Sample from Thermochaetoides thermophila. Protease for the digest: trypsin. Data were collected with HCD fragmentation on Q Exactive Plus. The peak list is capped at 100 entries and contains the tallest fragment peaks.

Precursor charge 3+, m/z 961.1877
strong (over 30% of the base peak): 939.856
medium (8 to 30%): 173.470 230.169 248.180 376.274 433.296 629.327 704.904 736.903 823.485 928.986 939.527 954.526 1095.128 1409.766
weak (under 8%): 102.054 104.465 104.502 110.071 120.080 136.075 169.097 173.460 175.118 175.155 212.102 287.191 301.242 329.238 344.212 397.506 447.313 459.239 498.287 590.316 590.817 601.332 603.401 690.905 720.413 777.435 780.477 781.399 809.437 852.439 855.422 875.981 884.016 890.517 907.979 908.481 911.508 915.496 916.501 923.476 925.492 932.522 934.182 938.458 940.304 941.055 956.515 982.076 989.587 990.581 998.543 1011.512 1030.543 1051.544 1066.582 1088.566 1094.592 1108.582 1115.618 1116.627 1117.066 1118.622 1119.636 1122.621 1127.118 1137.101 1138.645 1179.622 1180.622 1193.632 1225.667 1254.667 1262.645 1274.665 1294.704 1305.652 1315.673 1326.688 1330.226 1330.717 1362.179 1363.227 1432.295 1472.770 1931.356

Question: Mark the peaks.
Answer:
102.05  imm. E
136.08  imm. Y
212.10  int(GPG)
230.17  whole tag
287.19  b1
344.21  b2
376.27  y1
433.30  y2
498.29  b4
601.33  a5
603.40  y4
629.33  b5
736.90  b10++
823.49  y6
855.42  b7
884.02  y13++
907.98  b14++
908.48  b14++ 13C
938.46  b8-CH4SO
939.86  precursor-CH4SO+++
954.53  y7
1051.54  b9-CH4SO
1095.13  y17-CH4SO++
1127.12  y17++
1138.65  y9
1294.70  y11-H2O
1409.77  y12

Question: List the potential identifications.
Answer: (tmt)-GGPGMPEM(ox)LK(tmt)PSSAIMGYGLGK(tmt)
Estimated probability: 99%

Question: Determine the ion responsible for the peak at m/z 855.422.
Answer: You are looking at b7 at m/z 855.422, which corresponds to the first 7 residues (GGPGMPE), charge 1+.

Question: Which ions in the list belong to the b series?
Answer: b1, b2, b4, b5, b7, b10 and b14.

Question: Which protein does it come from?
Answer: dihydroxy-acid dehydratase (CTHT_0068400, G0SH22, Chaetomium thermophilum), residues 482 to 503.